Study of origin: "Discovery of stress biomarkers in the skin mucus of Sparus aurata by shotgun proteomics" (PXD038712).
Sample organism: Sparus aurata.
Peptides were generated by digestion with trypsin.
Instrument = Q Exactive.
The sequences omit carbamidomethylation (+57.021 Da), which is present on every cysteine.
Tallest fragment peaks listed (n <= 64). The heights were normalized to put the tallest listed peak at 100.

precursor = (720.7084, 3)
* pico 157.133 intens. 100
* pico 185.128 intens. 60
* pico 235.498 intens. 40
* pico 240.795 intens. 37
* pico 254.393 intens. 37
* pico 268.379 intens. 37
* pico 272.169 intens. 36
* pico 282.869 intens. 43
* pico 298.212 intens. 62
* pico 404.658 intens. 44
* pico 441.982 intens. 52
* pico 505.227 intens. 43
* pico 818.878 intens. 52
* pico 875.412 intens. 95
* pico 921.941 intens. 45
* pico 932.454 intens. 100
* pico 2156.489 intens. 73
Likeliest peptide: ALLLLAQGSRDESTTVDNEK (confidence 90%)
Elemental formula: C90H154N26O35 | Error: -1.7 ppm | Explained intensity: 43% | Bonds covered: 5 of 19 | Protein: Annexin (ANXA3, A0A671XI51) | Protein positions: 201-220 | Taxon: Sparus aurata
Fragment assignments:
| m/z | ion |
|---|---|
| 157.133 | a2 |
| 875.412 | y16++ |
| 298.212 | b3 |
| 185.128 | b2 |
| 818.878 | y15++ |
| 505.227 | y4 |